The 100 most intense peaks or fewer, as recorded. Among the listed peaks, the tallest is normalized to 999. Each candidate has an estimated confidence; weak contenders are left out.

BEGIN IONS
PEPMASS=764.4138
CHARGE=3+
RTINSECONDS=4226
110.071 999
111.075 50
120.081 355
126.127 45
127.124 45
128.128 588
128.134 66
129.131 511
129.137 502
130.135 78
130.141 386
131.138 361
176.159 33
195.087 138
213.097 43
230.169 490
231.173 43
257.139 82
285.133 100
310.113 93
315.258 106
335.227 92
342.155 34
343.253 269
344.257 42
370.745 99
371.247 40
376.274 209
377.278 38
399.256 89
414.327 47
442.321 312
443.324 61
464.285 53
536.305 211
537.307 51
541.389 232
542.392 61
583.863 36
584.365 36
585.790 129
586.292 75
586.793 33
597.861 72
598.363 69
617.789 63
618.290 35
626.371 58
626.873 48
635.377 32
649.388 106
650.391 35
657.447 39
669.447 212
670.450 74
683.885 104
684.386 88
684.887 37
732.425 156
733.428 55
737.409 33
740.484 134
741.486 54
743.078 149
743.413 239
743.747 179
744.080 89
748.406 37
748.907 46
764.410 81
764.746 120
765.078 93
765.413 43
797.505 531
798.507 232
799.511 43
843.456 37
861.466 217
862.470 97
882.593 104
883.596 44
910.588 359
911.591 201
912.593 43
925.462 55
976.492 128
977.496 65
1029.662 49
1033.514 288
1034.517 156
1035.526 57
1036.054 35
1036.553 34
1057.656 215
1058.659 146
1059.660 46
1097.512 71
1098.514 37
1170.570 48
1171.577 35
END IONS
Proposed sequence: [+229.1629]-LVVQAGLFHGN[+0.9840]EM[+15.9949]LC[+57.0215]K[+229.1629]
Probability: 0.99
Mods: a TMT 6/10/11-plex tag on the N-terminus, deamidation on N11, oxidation on M13, carbamidomethylation on C15 and a TMT 6/10/11-plex tag on K16 | Molecular formula: C96[13C]8H169N23[15N]2O28S2 | Bond coverage: 15 of 15 | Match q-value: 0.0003 | Precursor neutral mass: 2290.220 Da
Matched peaks: imm(H) 110.071; imm(H) M+1 111.075; imm(F) 120.081; reporter ion 126.127; reporter ion 127.124; reporter ion 128.128; reporter ion 128.134; reporter ion 129.131; reporter ion 129.137; reporter ion 130.135; reporter ion 130.141; reporter ion 131.138; HG internal 195.087; cleaved tag 230.169; cleaved tag M+1 231.173; FH-CO internal 257.139; FH internal 285.133; HGN[+0.9840] internal 310.113; a1 315.258; FHG internal 342.155; b1 343.253; b1 M+1 344.257; y1 376.274; y1 M+1 377.278; a2 414.327; b2 442.321; b2 M+1 443.324; y2 536.305; y2 M+1 537.307; b3 541.389; b3 M+1 542.392; y8-CH4SO++ 585.790; y8-CH4SO++ M+1 586.292; y8-CH4SO++ M+2 586.793; b9++ 597.861; b9++ M+1 598.363; y8++ 617.789; y8++ M+1 618.290; b10++ 626.371; b10++ M+1 626.873; y3 649.388; y3 M+1 650.391; b4 669.447; b4 M+1 670.450; b11++ 683.885; b11++ M+1 684.386; b11++ M+2 684.887; y4-CH4SO 732.425; y4-CH4SO M+1 733.428; b5 740.484; b5 M+1 741.486; p-CH4SO+++ 743.078; p-CH4SO+++ M+1 743.413; p-CH4SO+++ M+2 743.747; p-CH4SO+++ M+3 744.080; b12++ 748.406; b12++ M+1 748.907; p+++ 764.410; p+++ M+1 764.746; p+++ M+2 765.078; p+++ M+3 765.413; b6 797.505; b6 M+1 798.507; b6 M+2 799.511; y5-CH4SO 861.466; y5-CH4SO M+1 862.470; a7 882.593; a7 M+1 883.596; b7 910.588; b7 M+1 911.591; b7 M+2 912.593; y5 925.462; y6-CH4SO 976.492; y6-CH4SO M+1 977.496; a8 1029.662; y7-CH4SO 1033.514; y7-CH4SO M+1 1034.517; y7-CH4SO M+2 1035.526; b8 1057.656; b8 M+1 1058.659; b8 M+2 1059.660; y7 1097.512; y7 M+1 1098.514; y8-CH4SO 1170.570; y8-CH4SO M+1 1171.577

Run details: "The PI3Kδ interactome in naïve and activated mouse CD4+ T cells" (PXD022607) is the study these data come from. The sample originates from Mus musculus. Sample details: material: CD4+ T cell blasts; extract: streptavidin affinity purification; mixed: p110δ-AviTag vs control pull-down, unstimulated vs TCR-stimulated. Digestion protease: trypsin. Note that the data were acquired on Q Exactive Plus with HCD fragmentation.